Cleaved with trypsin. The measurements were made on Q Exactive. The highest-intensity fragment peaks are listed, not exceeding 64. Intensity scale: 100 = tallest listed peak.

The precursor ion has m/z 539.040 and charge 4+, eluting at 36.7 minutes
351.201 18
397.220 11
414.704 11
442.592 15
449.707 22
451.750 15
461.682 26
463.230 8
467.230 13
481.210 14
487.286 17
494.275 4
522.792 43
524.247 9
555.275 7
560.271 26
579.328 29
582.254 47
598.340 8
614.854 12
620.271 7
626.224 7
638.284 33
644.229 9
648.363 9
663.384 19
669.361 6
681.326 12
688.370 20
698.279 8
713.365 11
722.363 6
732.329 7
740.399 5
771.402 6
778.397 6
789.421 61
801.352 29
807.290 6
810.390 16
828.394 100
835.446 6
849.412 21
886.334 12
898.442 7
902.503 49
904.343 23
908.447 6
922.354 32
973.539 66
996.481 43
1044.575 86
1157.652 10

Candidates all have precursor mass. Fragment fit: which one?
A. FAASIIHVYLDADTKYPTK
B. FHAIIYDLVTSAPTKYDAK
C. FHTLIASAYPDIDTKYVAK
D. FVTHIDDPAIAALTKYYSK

FVTHIDDPAIAALTKYYSK (D).

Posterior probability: 99%
Fragment annotation: 414.704 b(7)++ | 442.592 y(12)+++ | 451.750 y(7)++ | 463.230 b(8)++ | 467.230 int. THID | 522.792 y(9)++ | 555.275 b(10)++ | 560.271 y(4)+ | 579.328 y(10)++ | 598.340 b(5)+ | 614.854 y(11)++ | 663.384 y(12)++ | 669.361 y(18)+++ | 688.370 y(5)+ | 713.365 b(6)+ | 771.402 y(6)-H2O+ | 778.397 y(14)++ | 789.421 y(6)+ | 810.390 b(7)-H2O+ | 828.394 b(7)+ | 902.503 y(7)+ | 973.539 y(8)+ | 996.481 b(9)+ | 1044.575 y(9)+ | 1157.652 y(10)+